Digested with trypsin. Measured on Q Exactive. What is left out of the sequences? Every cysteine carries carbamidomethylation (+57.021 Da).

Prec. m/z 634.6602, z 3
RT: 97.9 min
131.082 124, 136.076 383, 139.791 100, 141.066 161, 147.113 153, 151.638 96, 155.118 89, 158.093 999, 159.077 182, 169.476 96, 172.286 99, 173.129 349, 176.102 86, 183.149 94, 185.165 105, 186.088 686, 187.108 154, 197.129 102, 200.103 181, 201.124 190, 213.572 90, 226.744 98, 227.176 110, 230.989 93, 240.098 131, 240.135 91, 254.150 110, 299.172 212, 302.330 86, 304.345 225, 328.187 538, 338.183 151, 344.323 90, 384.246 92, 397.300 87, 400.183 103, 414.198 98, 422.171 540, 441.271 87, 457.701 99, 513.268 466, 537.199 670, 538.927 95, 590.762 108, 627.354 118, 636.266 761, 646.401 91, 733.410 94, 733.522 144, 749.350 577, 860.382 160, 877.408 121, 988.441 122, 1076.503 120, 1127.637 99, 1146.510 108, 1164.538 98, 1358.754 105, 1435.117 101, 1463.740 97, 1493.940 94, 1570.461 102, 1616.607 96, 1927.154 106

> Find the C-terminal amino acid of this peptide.
Lysine, i.e. K.

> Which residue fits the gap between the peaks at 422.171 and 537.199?
Spacing 115.028 -> aspartate (D), residue mass 115.027.

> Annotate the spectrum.
y1 +K 147.11, y3 +CD 422.17, y4 +D 537.20, y5 +V 636.27, y6 +L 749.35, y7 +Q 877.41, y9 +AQ 1076.50, b2 +NA 186.09, b3 +I 299.17, b4 +D 414.20, b5 +V 513.27, y7-NH3 860.38, y8-NH3 988.44, y10-NH3 1146.51, a2 158.09, int. SA-CO 131.08, int. SA-H2O 141.07, int. SA 159.08, int. LS-CO 173.13, int. AQ 200.10, int. LS 201.12, int. IL 227.18, int. IDV 328.19, int. IDVI 441.27

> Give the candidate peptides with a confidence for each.
1. NAIDVILSAQQLVDCDK (confidence 99%)

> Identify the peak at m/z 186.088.
That peak, m/z 186.088, is b2: the first 2 residues (NA), charge 1+.